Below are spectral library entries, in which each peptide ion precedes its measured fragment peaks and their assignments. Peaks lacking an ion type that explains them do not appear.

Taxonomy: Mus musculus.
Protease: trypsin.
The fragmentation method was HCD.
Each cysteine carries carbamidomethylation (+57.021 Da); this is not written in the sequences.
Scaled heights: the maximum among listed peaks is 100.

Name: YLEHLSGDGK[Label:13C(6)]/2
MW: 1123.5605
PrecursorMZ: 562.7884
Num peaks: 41
102.056 4 immonium E
110.072 31 immonium H
135.122 35 y1-H2O
136.076 100 immonium Y
136.106 18 y1-NH3
153.133 13 y1
192.144 12 y2-H2O
193.128 6 y2-NH3
201.124 2 int(LS)
210.155 53 y2
215.139 4 int(LE-CO)
223.156 8 int(HL-CO)
239.114 3 int(EH-CO)
243.135 2 int(LE)
249.098 13 int(EH-H2O)
249.160 60 a2
251.150 16 int(HL)
267.109 21 int(EH)
277.155 12 b2
325.181 3 y3
360.192 15 y7++
362.183 7 int(LEH-H2O)
373.171 2 int(LSGD)
380.193 17 int(LEH)
382.203 9 y4
415.708 4 y8-H2O++
424.713 2 y8++
451.223 4 y5-H2O
469.235 34 y5
481.256 5 y9++
515.262 8 a4
543.255 7 b4
582.319 21 y6
628.346 4 a5
656.340 5 b5
701.367 3 y7-H2O
719.377 14 y7
830.410 7 y8-H2O
848.422 14 y8
915.418 4 b8
961.501 4 y9
Certainty: very high